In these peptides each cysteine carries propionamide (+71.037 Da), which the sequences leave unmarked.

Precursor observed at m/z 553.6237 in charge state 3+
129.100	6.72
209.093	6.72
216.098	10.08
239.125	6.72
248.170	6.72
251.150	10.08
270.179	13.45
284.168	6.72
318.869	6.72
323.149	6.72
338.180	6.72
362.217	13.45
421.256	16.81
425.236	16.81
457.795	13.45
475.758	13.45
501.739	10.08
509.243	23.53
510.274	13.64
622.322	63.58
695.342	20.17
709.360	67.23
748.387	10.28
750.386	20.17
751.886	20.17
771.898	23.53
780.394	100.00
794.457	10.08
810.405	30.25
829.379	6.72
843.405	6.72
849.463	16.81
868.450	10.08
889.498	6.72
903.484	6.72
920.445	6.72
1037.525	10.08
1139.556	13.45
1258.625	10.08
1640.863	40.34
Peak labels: {"y4": 509.243, "y5": 622.322, "y6": 709.360, "y7": 810.405, "y10": 1139.556, "y12^2": 695.342, "y13^2": 751.886, "y14^2": 780.394, "b3": 270.179, "b8": 849.463, "b8^2": 425.236, "b9^2": 475.758, "b10": 1037.525, "y14-17^2": 771.898, "b10-18^2": 510.274, "a2": 129.100, "SQ internal": 216.098, "LH internal": 251.150, "LHS internal": 338.180, "GLLH internal": 421.256}
Sequence: VGLLHSQNTSLM[+15.9949]NTK
ID confidence: high
Chemical formula: C69H119N21O24S | Theoretical neutral mass: 1657.8458 Da | Mass error: +2.1 ppm | Backbone bonds with an ion: 8 of 14 | Measured neutral mass: 1657.849 Da

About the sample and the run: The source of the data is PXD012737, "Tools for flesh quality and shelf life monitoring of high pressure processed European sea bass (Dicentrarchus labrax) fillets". Sampled organism(s): Dicentrarchus labrax. Digestion: trypsin. Mass spectrometer used: TripleTOF 5600.